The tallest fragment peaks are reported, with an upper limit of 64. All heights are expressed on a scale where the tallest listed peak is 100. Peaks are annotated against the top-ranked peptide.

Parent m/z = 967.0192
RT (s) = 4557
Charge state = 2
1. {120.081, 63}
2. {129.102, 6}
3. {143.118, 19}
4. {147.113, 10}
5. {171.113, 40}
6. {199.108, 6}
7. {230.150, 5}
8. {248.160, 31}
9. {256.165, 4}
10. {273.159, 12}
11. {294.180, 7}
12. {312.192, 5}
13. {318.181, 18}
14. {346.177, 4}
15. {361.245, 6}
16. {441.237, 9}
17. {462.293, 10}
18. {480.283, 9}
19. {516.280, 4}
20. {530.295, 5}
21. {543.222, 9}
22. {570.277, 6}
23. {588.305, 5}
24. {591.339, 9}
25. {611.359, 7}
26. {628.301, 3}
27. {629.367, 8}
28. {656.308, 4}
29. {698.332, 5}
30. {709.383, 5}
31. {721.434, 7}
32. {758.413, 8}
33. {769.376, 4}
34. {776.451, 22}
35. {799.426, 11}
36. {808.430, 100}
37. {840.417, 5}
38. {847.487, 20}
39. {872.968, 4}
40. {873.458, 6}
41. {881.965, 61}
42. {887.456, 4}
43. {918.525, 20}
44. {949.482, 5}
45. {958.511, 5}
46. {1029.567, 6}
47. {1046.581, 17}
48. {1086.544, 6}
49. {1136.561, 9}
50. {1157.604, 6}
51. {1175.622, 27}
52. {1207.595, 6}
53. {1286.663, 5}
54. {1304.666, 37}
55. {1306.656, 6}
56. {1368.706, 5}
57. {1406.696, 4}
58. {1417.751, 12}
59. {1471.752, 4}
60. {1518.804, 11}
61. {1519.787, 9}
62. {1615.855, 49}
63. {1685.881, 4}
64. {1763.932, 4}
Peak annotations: 147.11 [y(1) +K] | 248.16 [y(2) +T] | 361.25 [y(3) +I] | 462.29 [y(4) +T] | 591.34 [y(5) +E] | 776.45 [y(7) +GK] | 847.49 [y(8) +A] | 918.53 [y(9) +A] | 1046.58 [y(10) +Q] | 1175.62 [y(11) +E] | 1304.67 [y(12) +E] | 1417.75 [y(13) +L] | 709.38 [y(13)++] | 1518.80 [y(14) +T] | 1615.86 [y(15) +P] | 808.43 [y(15)++] | 881.97 [y(16)++ +F] | 171.11 [b(2) +AV] | 318.18 [b(3) +F] | 516.28 [b(5) +PT] | 629.37 [b(6) +L] | 758.41 [b(7) +E] | 887.46 [b(8) +E] | 1086.54 [b(10) +QA] | 1471.75 [b(14)] | 1685.88 [b(16) +TI] | 129.10 [y(1)-H2O] | 230.15 [y(2)-H2O] | 1029.57 [y(10)-NH3] | 1286.66 [y(12)-H2O] | 799.43 [y(15)-H2O++] | 872.97 [y(16)-H2O++] | 873.46 [y(16)-NH3++] | 611.36 [b(6)-H2O] | 143.12 [a(2)] | 958.51 [p-NH3++] | 199.11 [internal PT] | 294.18 [internal PTL-H2O] | 312.19 [internal PTL] | 346.18 [internal FPT] | 441.24 [internal PTLE] | 570.28 [internal PTLEE] | 698.33 [internal PTLEEQ] | 120.08 [immonium F]
Putative IDs:
#1 AVFPTLEEQAAGKETITK, 0.99
PTMs: none | Chemical formula: C86H141N21O29 | Monoisotopic mass: 1932.0204 Da | Bonds covered: 15 of 17 | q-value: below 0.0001 | Measured neutral mass: 1932.024 Da | Stretches of unproven order: A1-V2, G12-K13
Further peaks fit a co-eluting peptide: LAALC[+57.0215]AQAGGTEYVSGPAAK/2 at m/z 967.98, with 256.17 [b(3)] | 530.30 [y(6)] | 1136.56 [y(12)] | 1207.60 [y(13)] | 1406.70 [y(15)]

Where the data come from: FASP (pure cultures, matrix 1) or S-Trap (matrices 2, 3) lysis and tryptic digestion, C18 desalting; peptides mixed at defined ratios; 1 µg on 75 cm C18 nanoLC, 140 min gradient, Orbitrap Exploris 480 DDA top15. The enzyme used for digestion was trypsin. Spectra were recorded on Orbitrap Exploris 480 using HCD fragmentation.